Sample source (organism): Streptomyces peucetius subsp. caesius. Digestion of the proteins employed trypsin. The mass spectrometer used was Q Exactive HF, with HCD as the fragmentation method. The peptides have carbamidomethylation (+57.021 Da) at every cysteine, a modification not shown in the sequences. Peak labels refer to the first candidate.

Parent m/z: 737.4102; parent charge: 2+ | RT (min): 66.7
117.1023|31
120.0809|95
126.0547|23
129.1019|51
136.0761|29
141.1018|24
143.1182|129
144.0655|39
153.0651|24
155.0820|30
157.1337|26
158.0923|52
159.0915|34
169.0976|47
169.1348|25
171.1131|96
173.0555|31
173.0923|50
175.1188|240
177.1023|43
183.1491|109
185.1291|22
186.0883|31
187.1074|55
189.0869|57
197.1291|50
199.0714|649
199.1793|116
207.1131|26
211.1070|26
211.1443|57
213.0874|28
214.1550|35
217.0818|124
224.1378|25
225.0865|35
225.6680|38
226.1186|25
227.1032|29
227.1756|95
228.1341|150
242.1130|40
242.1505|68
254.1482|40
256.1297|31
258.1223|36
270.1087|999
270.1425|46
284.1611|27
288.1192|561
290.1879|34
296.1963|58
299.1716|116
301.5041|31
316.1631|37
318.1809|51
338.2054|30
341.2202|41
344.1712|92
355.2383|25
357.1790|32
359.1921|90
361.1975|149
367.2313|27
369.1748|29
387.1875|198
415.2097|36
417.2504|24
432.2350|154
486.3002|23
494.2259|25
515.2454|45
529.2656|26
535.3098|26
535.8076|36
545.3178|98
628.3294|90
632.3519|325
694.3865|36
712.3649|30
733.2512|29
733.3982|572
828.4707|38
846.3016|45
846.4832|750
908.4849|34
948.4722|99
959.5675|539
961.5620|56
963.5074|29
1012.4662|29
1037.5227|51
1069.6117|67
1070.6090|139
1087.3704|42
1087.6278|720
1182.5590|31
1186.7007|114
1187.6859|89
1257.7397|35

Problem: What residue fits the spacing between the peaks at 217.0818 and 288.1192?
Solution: Taking the difference yields 71.0374, in agreement with alanine (A), residue mass 71.0371.

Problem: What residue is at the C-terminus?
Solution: R, arginine.

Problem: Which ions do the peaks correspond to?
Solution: 175.1188 y1, 361.1975 y2, 432.2350 y3, 545.3178 y4, 632.3519 y5, 733.3982 y6, 846.4832 y7, 959.5675 y8, 1087.6278 y9, 1186.7007 y10, 1257.7397 y11, 217.0818 b2, 288.1192 b3, 387.1875 b4, 515.2454 b5, 628.3294 b6, 158.0923 y1-NH3, 344.1712 y2-NH3, 415.2097 y3-NH3, 828.4707 y7-H2O, 1069.6117 y9-H2O, 535.3098 y9-H2O²⁺, 535.8076 y9-NH3²⁺, 199.0714 b2-H2O, 270.1087 b3-H2O, 369.1748 b4-H2O, 189.0869 a2, 359.1921 a4, 143.1182 internal AV-CO, 155.0820 internal TA-H2O, 157.1337 internal LA-CO, 171.1131 internal AV, 173.0923 internal TA, 185.1291 internal LA, 199.1793 internal LL-CO, 214.1550 internal QL-CO, 227.1756 internal LL, 228.1341 internal VQ, 242.1505 internal QL, 258.1223 internal AW, 299.1716 internal AVQ, 341.2202 internal VQL, 159.0915 W immonium

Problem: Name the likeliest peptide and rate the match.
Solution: DTAVQLLTSLAWR [very high, 99%]

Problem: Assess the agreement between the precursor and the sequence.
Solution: theoretical_mz=737.4066; error=+4.8 ppm.